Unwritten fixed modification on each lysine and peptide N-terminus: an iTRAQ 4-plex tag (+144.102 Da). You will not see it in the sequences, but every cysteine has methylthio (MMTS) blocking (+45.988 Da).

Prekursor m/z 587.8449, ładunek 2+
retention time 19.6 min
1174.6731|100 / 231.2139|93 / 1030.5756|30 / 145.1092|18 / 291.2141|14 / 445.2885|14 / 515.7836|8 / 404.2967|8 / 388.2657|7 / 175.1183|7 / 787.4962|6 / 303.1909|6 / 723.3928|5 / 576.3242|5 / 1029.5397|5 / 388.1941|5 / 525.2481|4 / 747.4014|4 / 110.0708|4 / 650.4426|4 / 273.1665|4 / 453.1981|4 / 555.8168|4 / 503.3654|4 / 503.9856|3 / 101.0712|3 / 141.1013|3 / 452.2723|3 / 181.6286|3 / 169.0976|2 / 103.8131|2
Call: QDHFVLK, strong
Formula: C49[13C]6H87N13[15N]2O13
Calculated monoisotopic mass: 1173.6750 Da
Backbone bonds with an ion: 6 of 6
Stretches of unproven order: none
Peak identities: 1174.6731 precursor, 145.1092 tag ion, 291.2141 y(1), 404.2967 y(2), 787.4962 y(5), 388.1941 b(2), 525.2481 b(3), 110.0708 immonium H, 650.4426 y(4), 273.1665 b(1), 503.3654 y(3), 101.0712 immonium Q

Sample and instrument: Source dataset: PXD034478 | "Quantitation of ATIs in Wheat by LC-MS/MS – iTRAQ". Species listed for the study: Triticum aestivum and Triticum turgidum subsp. durum. Amylase/trypsin inhibitors (ATIs) were silenced in common wheat (Bobwhite, by RNAi) and durum wheat (Svevo, by CRISPR-Cas9 editing), and controls and silenced lines were compared by several LC-MS/MS quantitation approaches. In this iTRAQ dataset each durum or common wheat repetition combined the control cultivar (two channels) and one silenced line (two channels) in a 4-plex, fractionated into 12 high-pH fractions. Sample conditions: material: wholemeal flour (grain); extract: total extractable protein (50% 1-propanol, Tris-HCl, DTT), tryptic peptides; itraq mix: control cultivar (114, 116) and ATI-silenced line (115, 117). The peptides result from digestion with trypsin. Instrument for these spectra: Q Exactive HF.